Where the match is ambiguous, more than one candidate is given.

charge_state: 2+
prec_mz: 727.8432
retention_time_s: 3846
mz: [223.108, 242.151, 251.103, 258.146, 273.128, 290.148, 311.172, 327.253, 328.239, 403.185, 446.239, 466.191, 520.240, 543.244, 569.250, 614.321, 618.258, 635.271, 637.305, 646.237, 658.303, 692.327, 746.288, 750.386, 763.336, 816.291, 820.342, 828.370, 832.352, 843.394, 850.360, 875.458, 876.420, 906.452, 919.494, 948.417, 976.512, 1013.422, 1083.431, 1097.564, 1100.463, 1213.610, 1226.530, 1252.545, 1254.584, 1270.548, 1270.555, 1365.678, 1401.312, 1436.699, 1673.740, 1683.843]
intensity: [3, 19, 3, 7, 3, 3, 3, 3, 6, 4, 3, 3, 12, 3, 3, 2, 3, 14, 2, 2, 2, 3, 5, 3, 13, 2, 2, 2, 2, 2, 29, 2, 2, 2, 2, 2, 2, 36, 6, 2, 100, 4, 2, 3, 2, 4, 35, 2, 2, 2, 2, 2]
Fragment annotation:
223.108: internal SY-CO
242.151: b(3)
251.103: internal SY
258.146: internal GIS
290.148: y(2)
520.240: y(4)
635.271: y(5)
692.327: y(12)^2
763.336: y(6)
832.352: y(7)-H2O
850.360: y(7)
1013.422: y(8)
1083.431: y(9)-NH3
1100.463: y(9)
1252.545: y(11)-H2O
1270.555: y(11)
Suggested sequence: AIGISYSQDTEDR, probability 99%
Elemental formula: C60H95N17O25
Monoisotopic mass: 1453.6685 Da
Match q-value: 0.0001
Order not shown by the fragments: T10-E11, D12-R13

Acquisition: The sample comes from Xenopus laevis. Digested with trypsin. What were the spectra measured on? TripleTOF 4600.